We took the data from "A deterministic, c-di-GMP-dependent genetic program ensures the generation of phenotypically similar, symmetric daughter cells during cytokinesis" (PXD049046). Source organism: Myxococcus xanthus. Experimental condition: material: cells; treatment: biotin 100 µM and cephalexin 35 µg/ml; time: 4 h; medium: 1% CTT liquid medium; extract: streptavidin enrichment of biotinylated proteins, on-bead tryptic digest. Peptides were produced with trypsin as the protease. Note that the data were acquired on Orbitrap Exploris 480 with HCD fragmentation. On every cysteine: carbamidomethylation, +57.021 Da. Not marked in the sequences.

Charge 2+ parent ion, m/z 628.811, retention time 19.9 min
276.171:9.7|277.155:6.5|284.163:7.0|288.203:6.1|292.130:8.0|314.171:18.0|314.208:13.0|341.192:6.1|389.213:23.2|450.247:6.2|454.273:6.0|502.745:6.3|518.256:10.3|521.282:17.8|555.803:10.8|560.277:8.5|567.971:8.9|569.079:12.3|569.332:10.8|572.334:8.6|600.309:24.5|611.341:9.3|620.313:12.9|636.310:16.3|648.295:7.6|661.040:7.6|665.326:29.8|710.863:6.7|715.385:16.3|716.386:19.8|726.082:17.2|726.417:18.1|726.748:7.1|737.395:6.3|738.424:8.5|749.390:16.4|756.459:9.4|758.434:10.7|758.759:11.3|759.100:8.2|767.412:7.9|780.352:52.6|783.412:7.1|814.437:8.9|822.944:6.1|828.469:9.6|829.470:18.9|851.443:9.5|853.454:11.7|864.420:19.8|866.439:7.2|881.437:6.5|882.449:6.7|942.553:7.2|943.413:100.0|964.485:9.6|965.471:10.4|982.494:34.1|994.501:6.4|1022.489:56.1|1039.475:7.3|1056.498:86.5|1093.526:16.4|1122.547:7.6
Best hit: TVIYDFEGNAK
Conf.: 99%
Competing matches: n/a
Modified residues: none | Calculated monoisotopic mass: 1255.6085 Da | Bonds covered: 7 of 10 | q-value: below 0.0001 | Order taken from the database: T1-V2, G8-N9, A10-K11
Peak labels:
* 389.21 = y4
* 518.26 = y5
* 665.33 = y6
* 780.35 = y7
* 943.41 = y8
* 1056.50 = y9
* 314.21 = b3
* 1039.48 = b9
* 648.30 = y6-NH3